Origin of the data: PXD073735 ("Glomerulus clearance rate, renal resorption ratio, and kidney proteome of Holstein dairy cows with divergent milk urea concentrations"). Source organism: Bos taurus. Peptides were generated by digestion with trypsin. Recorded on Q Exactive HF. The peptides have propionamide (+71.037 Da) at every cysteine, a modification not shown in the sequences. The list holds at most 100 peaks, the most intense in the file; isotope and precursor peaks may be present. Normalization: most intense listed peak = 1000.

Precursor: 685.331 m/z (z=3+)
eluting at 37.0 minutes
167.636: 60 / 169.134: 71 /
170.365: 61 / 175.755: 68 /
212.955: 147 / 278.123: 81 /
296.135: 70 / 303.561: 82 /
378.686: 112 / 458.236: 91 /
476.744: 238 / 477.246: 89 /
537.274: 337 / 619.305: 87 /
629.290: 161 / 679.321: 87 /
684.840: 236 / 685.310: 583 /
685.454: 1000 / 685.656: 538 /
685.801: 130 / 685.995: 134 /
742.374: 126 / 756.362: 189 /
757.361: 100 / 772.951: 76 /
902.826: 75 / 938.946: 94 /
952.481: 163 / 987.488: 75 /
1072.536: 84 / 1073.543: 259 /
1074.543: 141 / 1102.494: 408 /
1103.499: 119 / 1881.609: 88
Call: REEVDLTGSDPVHANTGEK, 90%
PTMs: none; Explained intensity: 30%; Protein: leucine--tRNA ligase (LARS2, E1B768); Residues: 614-632; Taxon: Bos taurus; Observed mass: 2052.971 Da; Residues whose order the peaks leave open: R1-D5, T7-S9, P11-V12, A14-K19
Assignments: 619.31 is y6 | 756.36 is y7 | 378.69 is y7²⁺ | 952.48 is y9 | 476.74 is y9²⁺ | 629.29 is b5 | 742.37 is b6 | 987.49 is b9 | 1102.49 is b10 | 679.32 is precursor-H2O³⁺ | 477.25 is y9²⁺ M+1 | 757.36 is y7 M+1 | 1103.50 is b10 M+1